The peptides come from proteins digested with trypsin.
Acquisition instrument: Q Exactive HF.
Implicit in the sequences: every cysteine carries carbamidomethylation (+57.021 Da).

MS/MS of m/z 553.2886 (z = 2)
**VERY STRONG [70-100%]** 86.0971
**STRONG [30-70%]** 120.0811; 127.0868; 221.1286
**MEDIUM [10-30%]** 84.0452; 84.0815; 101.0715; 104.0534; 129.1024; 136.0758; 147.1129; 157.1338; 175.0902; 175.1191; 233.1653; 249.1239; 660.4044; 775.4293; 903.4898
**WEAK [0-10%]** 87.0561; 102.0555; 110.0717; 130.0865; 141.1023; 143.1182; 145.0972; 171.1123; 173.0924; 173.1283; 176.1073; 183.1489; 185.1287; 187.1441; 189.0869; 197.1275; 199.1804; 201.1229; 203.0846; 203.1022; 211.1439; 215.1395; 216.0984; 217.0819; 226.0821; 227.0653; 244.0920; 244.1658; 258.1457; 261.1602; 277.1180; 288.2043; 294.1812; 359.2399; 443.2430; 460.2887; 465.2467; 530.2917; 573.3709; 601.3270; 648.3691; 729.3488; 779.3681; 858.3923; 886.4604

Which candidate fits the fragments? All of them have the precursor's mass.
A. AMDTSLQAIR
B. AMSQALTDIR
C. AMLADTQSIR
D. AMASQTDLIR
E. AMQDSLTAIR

Result: E, AMQDSLTAIR. Number of matched b and y ions: 5 for A, 4 for B, 4 for C, 4 for D and 9 for E.

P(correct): 0.99
Annotation: immonium Q-NH3 = 84.0452; immonium L/I = 86.0971; immonium Q = 101.0715; immonium M = 104.0534; a2+ = 175.0902; y1+ = 175.1191; b2+ = 203.0846; y2+ = 288.2043; y3+ = 359.2399; y8-H2O++ = 443.2430; y4+ = 460.2887; y5+ = 573.3709; y6+ = 660.4044; y7+ = 775.4293; y8-NH3+ = 886.4604; y8+ = 903.4898